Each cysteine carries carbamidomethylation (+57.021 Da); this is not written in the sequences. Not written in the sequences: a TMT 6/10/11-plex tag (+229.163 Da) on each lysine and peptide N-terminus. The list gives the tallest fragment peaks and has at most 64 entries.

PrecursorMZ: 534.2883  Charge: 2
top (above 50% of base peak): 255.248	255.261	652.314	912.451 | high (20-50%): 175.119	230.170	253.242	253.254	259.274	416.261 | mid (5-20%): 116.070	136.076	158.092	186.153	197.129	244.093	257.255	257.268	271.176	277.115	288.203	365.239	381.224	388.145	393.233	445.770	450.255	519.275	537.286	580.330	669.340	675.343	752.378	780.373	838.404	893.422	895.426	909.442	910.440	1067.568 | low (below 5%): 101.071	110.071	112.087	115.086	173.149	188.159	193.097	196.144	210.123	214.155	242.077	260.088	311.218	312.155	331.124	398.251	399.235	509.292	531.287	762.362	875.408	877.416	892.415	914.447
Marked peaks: 175.119: y1, 288.203: y2, 416.261: y3, 531.287: y4, 675.343: y6, 393.233: b1, 450.255: b2, 537.286: b3, 652.314: b4, 780.373: b5, 158.092: y1-NH3, 271.176: y2-NH3, 398.251: y3-H2O, 399.235: y3-NH3, 519.275: b3-H2O, 762.362: b5-H2O, 365.239: a1, 509.292: a3, 752.378: a5, 1067.568: parent, 242.077: internal-GSD-H2O, 260.088: internal-GSD, 331.124: internal-SDQ, 388.145: internal-GSDQ, 101.071: imm(Q), 112.087: imm(R-NH3), 136.076: imm(Y), 230.170: cleaved tag
Sequence: YGSDQIR 99%
PTMs: only the fixed ones | Calculated mass: 1066.5610 Da | Precursor mass error: +1.0 ppm | Intensity explained: 43% | Bonds covered: 6 of 6 | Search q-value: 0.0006 | Protein match: Cathepsin D (MGAL_10B023626, A0A8B6D4C8) | Protein positions: 48-54 | Taxon: Mytilus galloprovincialis | Measured neutral mass: 1066.562 Da

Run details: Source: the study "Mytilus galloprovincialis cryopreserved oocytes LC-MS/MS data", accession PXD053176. Origin (species): Mytilus galloprovincialis. The study tests how two cryoprotectants, dimethyl sulfoxide and ethylene glycol, affect Mediterranean mussel oocytes, either alone with flash freezing or followed by monitored slow freezing, against seawater controls. Oocytes from four females were split into five treatments. The 20 samples were TMT-labelled and pooled, so each run holds a mix of conditions. Digestion of the proteins employed trypsin. Data were collected on LTQ Orbitrap Elite.